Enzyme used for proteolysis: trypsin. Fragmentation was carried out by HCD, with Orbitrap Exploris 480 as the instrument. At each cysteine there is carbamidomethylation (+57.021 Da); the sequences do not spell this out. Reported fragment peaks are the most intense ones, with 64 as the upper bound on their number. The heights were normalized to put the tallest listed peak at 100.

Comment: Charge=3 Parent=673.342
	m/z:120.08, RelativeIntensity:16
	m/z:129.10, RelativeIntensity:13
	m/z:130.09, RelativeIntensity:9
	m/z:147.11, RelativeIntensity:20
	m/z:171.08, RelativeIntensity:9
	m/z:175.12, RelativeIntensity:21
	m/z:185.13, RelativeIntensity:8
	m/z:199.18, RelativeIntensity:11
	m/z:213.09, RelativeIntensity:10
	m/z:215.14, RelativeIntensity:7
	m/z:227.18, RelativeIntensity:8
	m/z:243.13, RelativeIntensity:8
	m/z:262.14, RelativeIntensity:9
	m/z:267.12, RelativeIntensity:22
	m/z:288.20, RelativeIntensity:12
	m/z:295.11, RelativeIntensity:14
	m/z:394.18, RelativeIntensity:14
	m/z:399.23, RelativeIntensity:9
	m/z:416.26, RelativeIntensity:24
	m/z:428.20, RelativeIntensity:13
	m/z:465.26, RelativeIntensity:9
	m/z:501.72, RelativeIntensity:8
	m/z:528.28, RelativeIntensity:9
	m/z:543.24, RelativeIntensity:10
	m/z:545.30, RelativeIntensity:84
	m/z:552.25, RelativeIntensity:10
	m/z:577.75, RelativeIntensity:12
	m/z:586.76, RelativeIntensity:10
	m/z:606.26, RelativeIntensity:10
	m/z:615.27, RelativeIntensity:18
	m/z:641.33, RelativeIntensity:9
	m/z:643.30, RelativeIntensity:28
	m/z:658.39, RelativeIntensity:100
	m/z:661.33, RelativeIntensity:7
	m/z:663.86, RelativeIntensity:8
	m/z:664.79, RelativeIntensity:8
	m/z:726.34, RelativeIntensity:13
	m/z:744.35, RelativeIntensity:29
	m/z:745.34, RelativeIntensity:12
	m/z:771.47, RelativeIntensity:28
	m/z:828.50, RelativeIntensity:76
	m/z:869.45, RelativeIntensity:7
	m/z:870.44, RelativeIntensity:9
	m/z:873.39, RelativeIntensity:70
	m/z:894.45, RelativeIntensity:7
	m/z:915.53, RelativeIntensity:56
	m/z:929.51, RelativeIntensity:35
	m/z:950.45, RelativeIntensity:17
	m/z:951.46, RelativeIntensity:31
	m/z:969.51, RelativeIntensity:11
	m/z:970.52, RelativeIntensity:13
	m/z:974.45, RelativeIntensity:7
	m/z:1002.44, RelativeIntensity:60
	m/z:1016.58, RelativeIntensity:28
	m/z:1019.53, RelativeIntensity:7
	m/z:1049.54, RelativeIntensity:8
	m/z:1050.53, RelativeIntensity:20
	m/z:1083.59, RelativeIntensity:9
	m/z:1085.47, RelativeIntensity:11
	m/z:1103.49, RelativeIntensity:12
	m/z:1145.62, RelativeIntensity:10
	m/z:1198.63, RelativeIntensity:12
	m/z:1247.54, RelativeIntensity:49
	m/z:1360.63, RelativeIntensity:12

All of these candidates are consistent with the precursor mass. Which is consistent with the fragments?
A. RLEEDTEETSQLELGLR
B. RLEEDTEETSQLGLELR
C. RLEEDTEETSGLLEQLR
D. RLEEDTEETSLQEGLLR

It's C: RLEEDTEETSGLLEQLR. b and y ions matched in the spectrum: 15 for A, 15 for B, 21 for C and 15 for D.

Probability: 0.99
Peak assignments: 175.12 is y1, 199.18 is LL-CO internal, 215.14 is LE-CO internal, 227.18 is LL internal, 243.13 is LE internal, 288.20 is y2, 399.23 is b3, 416.26 is y3, 428.20 is b7-H2O(2+), 501.72 is b8(2+), 528.28 is b4, 543.24 is b9-H2O(2+), 545.30 is y4, 552.25 is b9(2+), 586.76 is b10-H2O(2+), 615.27 is b11-H2O(2+), 643.30 is b5, 658.39 is y5, 726.34 is b6-H2O, 744.35 is b6, 771.47 is y6, 828.50 is y7, 873.39 is b7, 915.53 is y8, 1002.44 is b8, 1016.58 is y9, 1103.49 is b9, 1145.62 is y10, 1247.54 is b11, 1360.63 is b12